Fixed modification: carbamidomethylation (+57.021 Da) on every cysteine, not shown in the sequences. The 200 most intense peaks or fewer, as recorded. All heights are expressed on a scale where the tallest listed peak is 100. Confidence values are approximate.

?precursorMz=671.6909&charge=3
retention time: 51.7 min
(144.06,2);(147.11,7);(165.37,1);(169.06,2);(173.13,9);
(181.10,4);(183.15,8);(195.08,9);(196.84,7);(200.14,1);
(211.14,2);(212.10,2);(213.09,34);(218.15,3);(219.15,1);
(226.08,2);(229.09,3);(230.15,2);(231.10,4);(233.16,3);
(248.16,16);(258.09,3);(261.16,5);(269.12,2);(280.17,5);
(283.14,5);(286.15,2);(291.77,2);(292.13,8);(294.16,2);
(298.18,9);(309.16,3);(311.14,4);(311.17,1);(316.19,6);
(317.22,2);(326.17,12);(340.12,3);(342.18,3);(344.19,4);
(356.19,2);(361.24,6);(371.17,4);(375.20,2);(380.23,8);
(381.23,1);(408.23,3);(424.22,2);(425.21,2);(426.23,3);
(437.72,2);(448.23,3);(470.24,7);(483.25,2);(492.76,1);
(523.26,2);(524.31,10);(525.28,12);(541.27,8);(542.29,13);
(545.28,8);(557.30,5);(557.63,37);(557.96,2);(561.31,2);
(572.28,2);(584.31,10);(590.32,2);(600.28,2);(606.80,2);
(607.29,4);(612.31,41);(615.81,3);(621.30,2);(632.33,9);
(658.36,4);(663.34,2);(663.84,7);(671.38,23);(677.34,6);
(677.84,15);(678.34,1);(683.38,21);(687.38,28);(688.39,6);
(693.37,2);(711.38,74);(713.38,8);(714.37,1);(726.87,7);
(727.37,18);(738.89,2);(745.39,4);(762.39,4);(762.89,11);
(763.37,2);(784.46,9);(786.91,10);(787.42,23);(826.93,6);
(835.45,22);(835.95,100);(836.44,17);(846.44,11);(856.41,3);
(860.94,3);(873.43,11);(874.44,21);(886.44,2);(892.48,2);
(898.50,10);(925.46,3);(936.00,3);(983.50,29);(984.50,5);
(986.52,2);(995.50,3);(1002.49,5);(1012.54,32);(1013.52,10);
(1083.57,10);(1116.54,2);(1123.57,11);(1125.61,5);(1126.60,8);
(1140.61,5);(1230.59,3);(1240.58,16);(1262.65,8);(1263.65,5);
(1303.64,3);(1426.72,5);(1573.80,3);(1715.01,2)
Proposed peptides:
- (+42.01)-TSLPPNVHISTHPCLVAK	99%
PTMs: acetylation on the N-terminus; Monoisotopic mass: 2012.0513 Da; Explained intensity: 16%; Cleavages seen: 10 of 17; Protein's organism: Sordaria macrospora; Stretches of unproven order: P5-V7, I9-H12, P13-L15
Ion assignments:
- b2-H2O, 213.09
- y6, 687.38
- y15++, 835.45
- b3-H2O, 326.17
- y14++, 786.91
- y11, 1262.65
- y1, 147.11
- b12++, 663.84
- y15-NH3++, 826.93
- y6 isotope, 688.39
- a3, 316.19
- y11 isotope, 1263.65
- y10, 1125.61
- y15+++, 557.30
- b2, 231.10
- y9-NH3, 995.50
- y2, 218.15
- b17-NH3++, 925.46
- y3, 317.22
- b1, 144.06
- y2-H2O, 200.14
- b9-NH3++, 492.76
Another precursor seems to contribute: ERPASAVYQNNIFYITK, charge 3, m/z 672.02; its peaks: y2 248.16, b2 286.15, y3 361.24, y4 524.31, b5 541.27, b6 612.31, y5 671.38, b7 711.38, y6 784.46, b8 874.44, y7 898.50, y8 1012.54, b10 1116.54, y9 1140.61

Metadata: Source organism: Sordaria macrospora. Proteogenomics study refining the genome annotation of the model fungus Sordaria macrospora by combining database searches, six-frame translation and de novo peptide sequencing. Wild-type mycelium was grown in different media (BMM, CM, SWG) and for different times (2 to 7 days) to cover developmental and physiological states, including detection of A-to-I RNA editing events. Experimental condition: strain: R19027 (wild type); genotype: wild type; genome: PRJNA391581; material: mycelium; time: 7 days; medium: BMM liquid medium; method: trypsin digestion, pH 8. The proteins were cleaved with trypsin.